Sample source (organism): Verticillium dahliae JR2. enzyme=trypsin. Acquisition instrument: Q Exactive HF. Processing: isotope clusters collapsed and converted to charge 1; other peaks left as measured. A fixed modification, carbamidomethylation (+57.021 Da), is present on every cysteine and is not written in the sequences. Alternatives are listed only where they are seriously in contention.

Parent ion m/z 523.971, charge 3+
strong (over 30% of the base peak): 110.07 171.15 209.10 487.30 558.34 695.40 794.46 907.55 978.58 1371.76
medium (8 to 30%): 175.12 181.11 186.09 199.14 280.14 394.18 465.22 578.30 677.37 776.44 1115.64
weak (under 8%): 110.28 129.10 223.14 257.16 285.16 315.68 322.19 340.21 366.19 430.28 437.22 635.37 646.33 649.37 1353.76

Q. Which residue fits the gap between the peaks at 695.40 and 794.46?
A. Gap 99.06: valine (V), residue mass 99.07.

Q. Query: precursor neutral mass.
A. 1568.891 Da, found by subtracting 1.00728 from the m/z and multiplying the difference by 3.

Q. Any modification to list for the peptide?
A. No, there is none to report.

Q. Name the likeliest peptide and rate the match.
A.
1. VVGQAHALVHAGGVVR | 99%

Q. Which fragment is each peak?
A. 110.07 [immonium H], 171.15 [a2], 175.12 [y1], 181.11 [int AH-CO], 186.09 [int GQ], 199.14 [b2], 209.10 [int AH], 257.16 [y2-NH3], 280.14 [int AHA], 285.16 [int VGQ], 394.18 [int GQAH], 487.30 [y5], 558.34 [y6], 646.33 [b7-NH3], 695.40 [y7], 776.44 [b8], 794.46 [y8], 907.55 [y9], 978.58 [y10], 1115.64 [y11], 1371.76 [y14]

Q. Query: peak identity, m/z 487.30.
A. The peak at m/z 487.30 is y5: the last 5 residues (GGVVR), charge 1+.

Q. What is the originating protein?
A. Thiamine-binding protein domain-containing protein (BJF96_g9127, A0A2J8EE27), residues 67 to 82.